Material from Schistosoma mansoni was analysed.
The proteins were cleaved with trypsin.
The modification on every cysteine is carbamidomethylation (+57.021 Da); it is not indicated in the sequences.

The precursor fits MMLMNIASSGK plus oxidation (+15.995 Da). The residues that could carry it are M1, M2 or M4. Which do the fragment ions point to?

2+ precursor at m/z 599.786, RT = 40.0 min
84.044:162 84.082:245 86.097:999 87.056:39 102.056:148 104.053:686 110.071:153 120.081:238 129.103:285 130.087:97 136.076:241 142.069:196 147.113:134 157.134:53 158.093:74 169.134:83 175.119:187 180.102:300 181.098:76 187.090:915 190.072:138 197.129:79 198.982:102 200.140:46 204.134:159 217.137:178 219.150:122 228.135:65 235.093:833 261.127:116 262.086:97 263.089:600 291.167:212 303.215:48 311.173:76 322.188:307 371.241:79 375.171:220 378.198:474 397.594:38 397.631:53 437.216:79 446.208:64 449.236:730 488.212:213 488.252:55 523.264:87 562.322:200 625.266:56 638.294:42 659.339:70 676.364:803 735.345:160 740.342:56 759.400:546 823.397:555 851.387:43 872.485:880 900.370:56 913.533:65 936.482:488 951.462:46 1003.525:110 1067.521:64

There is a fit between b2 at 263.089, y8 at 823.397 and y9 at 936.482 and M4, and none between b2 at 263.089, y8 at 823.397 and y9 at 936.482 and M2. The assignment to M4 agrees with b2 at 263.089, y8 at 823.397 and y9 at 936.482, while the assignment to M1 does not. It sits on M4: MMLM[Oxidation]NIASSGK.

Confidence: secure
Annotation: 84.082 is imm. K-NH3, 86.097 is imm. L/I, 87.056 is imm. N, 104.053 is imm. M, 129.103 is y1-H2O, 130.087 is y1-NH3, 147.113 is y1, 200.140 is internal NI-CO, 204.134 is y2, 228.135 is internal NI, 235.093 is a2, 261.127 is internal LM[Oxidation], 262.086 is internal M[Oxidation]N, 263.089 is b2, 291.167 is y3, 375.171 is internal LM[Oxidation]N, 378.198 is y4, 446.208 is internal M[Oxidation]NIA, 449.236 is y5, 488.252 is internal LM[Oxidation]NI, 562.322 is y6, 659.339 is y7-NH3, 676.364 is y7, 759.400 is y8-CH4SO, 823.397 is y8, 872.485 is y9-CH4SO, 936.482 is y9, 1003.525 is y10-CH4SO, 1067.521 is y10